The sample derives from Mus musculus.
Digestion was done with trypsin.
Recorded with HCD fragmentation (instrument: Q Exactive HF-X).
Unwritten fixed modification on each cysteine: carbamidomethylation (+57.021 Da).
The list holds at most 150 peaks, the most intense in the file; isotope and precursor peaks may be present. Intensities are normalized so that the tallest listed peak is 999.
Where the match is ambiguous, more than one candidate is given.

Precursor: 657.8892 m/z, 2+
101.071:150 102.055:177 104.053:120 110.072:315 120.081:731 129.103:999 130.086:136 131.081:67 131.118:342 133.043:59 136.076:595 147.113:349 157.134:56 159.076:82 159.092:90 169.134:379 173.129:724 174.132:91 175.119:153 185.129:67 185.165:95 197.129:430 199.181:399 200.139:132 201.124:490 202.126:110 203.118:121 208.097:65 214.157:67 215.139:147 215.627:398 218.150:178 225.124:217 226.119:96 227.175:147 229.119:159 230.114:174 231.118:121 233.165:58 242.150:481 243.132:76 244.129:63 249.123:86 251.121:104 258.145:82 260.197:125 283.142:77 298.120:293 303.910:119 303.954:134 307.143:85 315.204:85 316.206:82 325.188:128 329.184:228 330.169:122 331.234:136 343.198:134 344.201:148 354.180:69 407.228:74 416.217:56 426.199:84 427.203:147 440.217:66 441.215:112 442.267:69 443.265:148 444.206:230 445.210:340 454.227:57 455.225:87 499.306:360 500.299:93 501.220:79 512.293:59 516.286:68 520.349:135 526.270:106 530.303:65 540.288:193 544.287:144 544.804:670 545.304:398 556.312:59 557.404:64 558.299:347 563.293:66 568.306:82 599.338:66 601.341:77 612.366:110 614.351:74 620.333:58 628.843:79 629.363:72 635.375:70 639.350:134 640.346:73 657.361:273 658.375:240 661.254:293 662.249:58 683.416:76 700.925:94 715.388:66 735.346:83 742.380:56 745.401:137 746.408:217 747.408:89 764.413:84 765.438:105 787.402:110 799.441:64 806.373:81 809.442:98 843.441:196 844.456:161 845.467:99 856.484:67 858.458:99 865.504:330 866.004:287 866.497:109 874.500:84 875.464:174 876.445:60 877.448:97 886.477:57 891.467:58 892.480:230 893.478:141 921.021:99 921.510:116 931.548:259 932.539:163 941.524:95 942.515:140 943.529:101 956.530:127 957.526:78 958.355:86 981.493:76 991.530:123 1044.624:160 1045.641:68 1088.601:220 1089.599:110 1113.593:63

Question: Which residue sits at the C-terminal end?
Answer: The residue is lysine (K).

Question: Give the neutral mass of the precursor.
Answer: By the relation M = (m/z − 1.00728) × 2, M is 1313.764 Da.

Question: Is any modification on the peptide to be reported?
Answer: Yes. Reportable: deamidation on N7.

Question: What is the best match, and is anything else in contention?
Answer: LLPVQEN[Deamidated]FLLK, probability 98%

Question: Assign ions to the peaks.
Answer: 129.103 = y1-H2O+ | 120.081 = Imm-F | 544.804 = y9++ | 199.181 = a2+ | 545.304 = y9++ isotope | 147.113 = y1+ | 892.480 = y7+ | 1088.601 = y9+ | 746.408 = y6-H2O+ | 102.055 = Imm-E | 875.464 = y7-NH3+ | 101.071 = Imm-Q | 227.175 = b2+ | 893.478 = y7+ isotope | 130.086 = y1-NH3+ | 520.349 = y4+ | 260.197 = y2+ | 991.530 = y8+ | 1089.599 = y9+ isotope | 747.408 = y6-H2O+ isotope | 764.413 = y6+ | 601.341 = y10++ | 635.375 = y5+

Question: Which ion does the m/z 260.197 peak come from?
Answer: It is y2+ at m/z 260.197: the last 2 residues (LK), charge 1+.

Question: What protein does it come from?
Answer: Calbindin (Calb1, P12658), residues 170 to 180 (shared; other genes: 1).

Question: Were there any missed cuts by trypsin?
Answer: None.